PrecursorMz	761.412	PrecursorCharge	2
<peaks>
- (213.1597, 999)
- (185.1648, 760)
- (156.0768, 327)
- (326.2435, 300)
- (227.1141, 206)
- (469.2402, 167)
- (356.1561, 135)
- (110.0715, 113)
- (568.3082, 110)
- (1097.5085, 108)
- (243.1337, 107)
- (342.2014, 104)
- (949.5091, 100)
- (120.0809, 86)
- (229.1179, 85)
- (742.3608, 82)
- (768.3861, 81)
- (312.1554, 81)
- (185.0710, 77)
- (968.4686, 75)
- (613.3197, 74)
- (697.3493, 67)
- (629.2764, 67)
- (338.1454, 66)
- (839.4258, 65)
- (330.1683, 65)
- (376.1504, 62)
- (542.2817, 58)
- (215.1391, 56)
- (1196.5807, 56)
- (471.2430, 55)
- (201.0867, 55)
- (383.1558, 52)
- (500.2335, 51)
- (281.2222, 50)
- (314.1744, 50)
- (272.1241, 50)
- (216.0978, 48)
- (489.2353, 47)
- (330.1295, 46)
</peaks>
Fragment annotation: 156.08 is y1, 227.11 is y2, 356.16 is y3, 469.24 is y4, 568.31 is y5, 697.35 is y6, 768.39 is y7, 839.43 is y8, 968.47 is y9, 1097.51 is y10, 1196.58 is y11, 213.16 is b2, 326.24 is b3, 338.15 is y3-H2O, 185.16 is a2, 201.09 is internal-EA, 215.14 is internal-LE-CO, 229.12 is internal-VE, 243.13 is internal-LE, 272.12 is internal-EAA, 330.13 is internal-EEA, 342.20 is internal-LVE, 471.24 is internal-LVEE, 110.07 is H immonium
Call: IVLVEEAAEVLEAH, probable
Theoretical neutral mass: 1520.8086 Da
Share of listed intensity explained: 80%
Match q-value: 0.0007
Precursor neutral mass: 1520.809 Da
Peptide ends: one end was not made by the enzyme
Residues whose order the peaks leave open: I1-V2

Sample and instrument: Species in the dataset: Spodoptera frugiperda and Trichoplusia ni. Conditions of this sample: strain: Sf21; material: cells; extract: tryptic peptides, high pH reversed-phase prefractionated; method: MaxQuant Andromeda peak list, HCD FTMS. Enzyme: trypsin. Peaks come from MaxQuant's processed lists, in which most multiply charged fragments are given as 1+.